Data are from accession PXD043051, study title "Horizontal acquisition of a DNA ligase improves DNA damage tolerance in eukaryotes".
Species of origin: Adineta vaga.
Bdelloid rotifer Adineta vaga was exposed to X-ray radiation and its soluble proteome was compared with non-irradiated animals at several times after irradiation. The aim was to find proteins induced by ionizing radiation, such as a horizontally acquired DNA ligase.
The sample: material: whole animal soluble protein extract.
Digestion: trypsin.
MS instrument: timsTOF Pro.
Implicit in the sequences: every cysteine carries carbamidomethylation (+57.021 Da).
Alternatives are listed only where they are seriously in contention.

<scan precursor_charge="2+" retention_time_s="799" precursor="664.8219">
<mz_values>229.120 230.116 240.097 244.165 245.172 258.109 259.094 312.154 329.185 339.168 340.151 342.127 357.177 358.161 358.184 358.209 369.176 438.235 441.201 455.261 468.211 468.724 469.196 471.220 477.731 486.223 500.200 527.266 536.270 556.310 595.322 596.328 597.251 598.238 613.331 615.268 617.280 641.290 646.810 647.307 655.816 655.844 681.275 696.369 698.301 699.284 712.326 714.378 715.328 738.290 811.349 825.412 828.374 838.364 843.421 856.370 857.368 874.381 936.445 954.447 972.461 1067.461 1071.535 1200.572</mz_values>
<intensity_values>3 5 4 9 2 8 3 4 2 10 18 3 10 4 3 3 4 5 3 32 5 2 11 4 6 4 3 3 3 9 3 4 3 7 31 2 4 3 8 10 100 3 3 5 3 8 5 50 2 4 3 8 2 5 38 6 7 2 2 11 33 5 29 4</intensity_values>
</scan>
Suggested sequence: QEVEETGTPNPK
Match probability: 0.99
Elemental formula: C55H89N15O23 | Monoisotopic mass: 1327.6256 Da | Precursor mass error: +2.8 ppm | Backbone bonds with an ion: 10 of 11
What each peak is:
- y2, 244.17
- y3, 358.21
- y4, 455.26
- y5, 556.31
- y6, 613.33
- y7, 714.38
- y8, 843.42
- y9, 972.46
- y10, 1071.54
- y10^2, 536.27
- y11, 1200.57
- b2, 258.11
- b3, 357.18
- b4, 486.22
- b5, 615.27
- b8, 874.38
- y4-17, 438.24
- y6-18, 595.32
- y7-18, 696.37
- y8-18, 825.41
- y9-18, 954.45
- y9-18^2, 477.73
- y10-18^2, 527.27
- b2-18, 240.10
- b3-18, 339.17
- b3-17, 340.15
- b4-18, 468.21
- b4-17, 469.20
- b5-18, 597.25
- b5-17, 598.24
- b6-18, 698.30
- b6-17, 699.28
- b8-18, 856.37
- b10-18, 1067.46
- a2, 230.12
- a3, 329.19
- p-18^2, 655.82
- int EV, 229.12
- int EE, 259.09
- int EVE, 358.16